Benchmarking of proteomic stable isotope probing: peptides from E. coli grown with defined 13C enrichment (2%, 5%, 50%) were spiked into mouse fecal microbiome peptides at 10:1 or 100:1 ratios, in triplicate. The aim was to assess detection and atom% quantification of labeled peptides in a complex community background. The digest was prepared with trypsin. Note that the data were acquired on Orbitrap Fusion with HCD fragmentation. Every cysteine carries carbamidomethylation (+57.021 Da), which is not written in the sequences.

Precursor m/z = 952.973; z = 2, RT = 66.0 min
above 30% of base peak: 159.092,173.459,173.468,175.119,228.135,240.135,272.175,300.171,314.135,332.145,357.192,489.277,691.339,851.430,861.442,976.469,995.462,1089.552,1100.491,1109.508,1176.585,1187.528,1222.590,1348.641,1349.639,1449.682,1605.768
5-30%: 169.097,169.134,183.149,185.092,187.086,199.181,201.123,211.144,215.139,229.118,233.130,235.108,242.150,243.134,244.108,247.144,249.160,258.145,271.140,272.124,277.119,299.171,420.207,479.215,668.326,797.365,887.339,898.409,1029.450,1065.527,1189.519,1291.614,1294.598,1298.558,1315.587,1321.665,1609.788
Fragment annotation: Imm-W 159.092 | y1 175.119 | internal-GVT-H2O 240.135 | internal-GVT 258.145 | a2 272.175 | b2 300.171 | b3 357.192 | y4 489.277 | y6 691.339 | y8 861.442 | y9 976.469 | y10 1089.552 | y11 1176.585 | y12 1291.614 | y13 1348.641 | y13 13C 1349.639 | y14 1449.682 | y16 1605.768
Peptide: IWGVTGDSLN(deam)GLSDSLNR
Reliability: 0.99
Competing matches: none close
Modified residues: deamidation on N10; Molecular formula: C81H129N23O30; Matched intensity: 43%; Precursor neutral mass: 1903.931 Da; Residues whose order the peaks leave open: I1-W2, G11-L12, S13-D14, S15-N17